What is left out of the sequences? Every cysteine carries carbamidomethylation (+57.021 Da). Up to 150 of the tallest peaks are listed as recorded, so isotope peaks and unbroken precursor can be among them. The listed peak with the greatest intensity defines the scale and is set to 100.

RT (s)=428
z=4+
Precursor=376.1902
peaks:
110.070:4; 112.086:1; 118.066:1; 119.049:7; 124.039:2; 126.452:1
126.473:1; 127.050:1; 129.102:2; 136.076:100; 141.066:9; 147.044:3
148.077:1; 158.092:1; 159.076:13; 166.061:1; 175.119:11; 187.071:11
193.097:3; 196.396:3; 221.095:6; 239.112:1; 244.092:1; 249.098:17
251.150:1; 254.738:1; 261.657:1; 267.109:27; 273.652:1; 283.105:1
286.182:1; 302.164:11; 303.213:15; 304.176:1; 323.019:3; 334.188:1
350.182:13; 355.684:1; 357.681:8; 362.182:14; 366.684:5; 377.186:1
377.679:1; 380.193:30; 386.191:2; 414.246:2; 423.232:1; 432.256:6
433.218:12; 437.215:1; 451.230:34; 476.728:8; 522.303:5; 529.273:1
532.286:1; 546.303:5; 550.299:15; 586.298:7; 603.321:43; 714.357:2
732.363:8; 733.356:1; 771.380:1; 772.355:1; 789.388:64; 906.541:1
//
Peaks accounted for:
175.119	y1
303.213	y2
432.256	y3
546.303	y4
273.652	y4++
603.321	y5
302.164	y5++
732.363	y6
366.684	y6++
789.388	y7
476.728	y8++
267.109	b2
380.193	b3
451.230	b4
550.299	b5
158.092	y1-NH3
414.246	y3-H2O
529.273	y4-NH3
586.298	y5-NH3
714.357	y6-H2O
357.681	y6-H2O++
771.380	y7-H2O
772.355	y7-NH3
386.191	y7-H2O++
249.098	b2-H2O
362.182	b3-H2O
433.218	b4-H2O
532.286	b5-H2O
239.112	a2
423.232	a4
522.303	a5
159.076	internal GE-CO
187.071	internal GE
244.092	internal NE
251.150	internal HI
110.070	imm H
112.086	imm R-NH3
136.076	imm Y
Putative peptide: EHIAVYGEGNEKR, 0.99
Modifications: none
Molecular formula: C64H100N20O22
Calculated mass: 1500.7321 Da
Matched intensity: 88%
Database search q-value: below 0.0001
Protein: Glutamine synthetase (SMACR_09041, A0A8S8ZJC2)
Protein's organism: Sordaria macrospora

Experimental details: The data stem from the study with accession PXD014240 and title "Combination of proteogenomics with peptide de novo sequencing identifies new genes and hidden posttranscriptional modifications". Biological source: Sordaria macrospora. The sample: strain: R19027 (wild type); genotype: wild type; genome: PRJNA391581; material: mycelium; time: 7 days; medium: BMM liquid medium; method: trypsin digestion, pH 8. Digestion of the proteins employed trypsin.